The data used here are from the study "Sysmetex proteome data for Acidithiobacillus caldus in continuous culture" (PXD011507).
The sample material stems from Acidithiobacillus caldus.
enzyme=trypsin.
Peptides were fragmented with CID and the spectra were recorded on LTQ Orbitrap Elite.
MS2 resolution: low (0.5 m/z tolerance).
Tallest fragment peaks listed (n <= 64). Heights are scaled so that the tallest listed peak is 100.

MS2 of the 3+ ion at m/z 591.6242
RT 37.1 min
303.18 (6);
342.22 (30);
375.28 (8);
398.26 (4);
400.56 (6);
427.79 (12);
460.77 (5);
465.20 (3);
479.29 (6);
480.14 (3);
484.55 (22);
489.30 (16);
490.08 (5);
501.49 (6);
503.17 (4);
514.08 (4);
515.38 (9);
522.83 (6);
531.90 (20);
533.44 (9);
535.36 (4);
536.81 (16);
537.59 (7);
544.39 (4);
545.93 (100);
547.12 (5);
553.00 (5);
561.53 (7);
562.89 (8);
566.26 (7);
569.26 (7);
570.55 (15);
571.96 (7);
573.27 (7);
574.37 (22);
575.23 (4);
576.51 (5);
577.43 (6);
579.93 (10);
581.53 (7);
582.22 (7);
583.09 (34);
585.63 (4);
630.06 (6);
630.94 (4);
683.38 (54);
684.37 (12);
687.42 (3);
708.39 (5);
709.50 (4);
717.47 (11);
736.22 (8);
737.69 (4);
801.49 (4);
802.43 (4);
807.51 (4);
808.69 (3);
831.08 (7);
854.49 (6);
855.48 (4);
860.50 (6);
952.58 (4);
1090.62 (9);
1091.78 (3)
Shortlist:
1) HTHFANPDGLPAPDQR, 99%
Mods: none
Molecular formula: C77H113N25O24
Calculated mass: 1771.8390 Da
Share of listed intensity explained: 45%
Bonds covered: 6 of 15
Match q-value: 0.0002
Peaks accounted for:
| m/z | ion |
|---|---|
| 303.18 | y2 |
| 342.22 | y6^2 |
| 460.77 | b8^2 |
| 489.30 | b9^2 |
| 515.38 | y4 |
| 533.44 | y10^2 |
| 536.81 | b10-18^2 |
| 545.93 | b10^2 |
| 630.06 | b12^2 |
| 683.38 | y6 |
| 684.37 | y6 M+1 |
| 708.39 | b6 |
| 736.22 | b14^2 |
| 1090.62 | b10 |
| 1091.78 | b10 M+1 |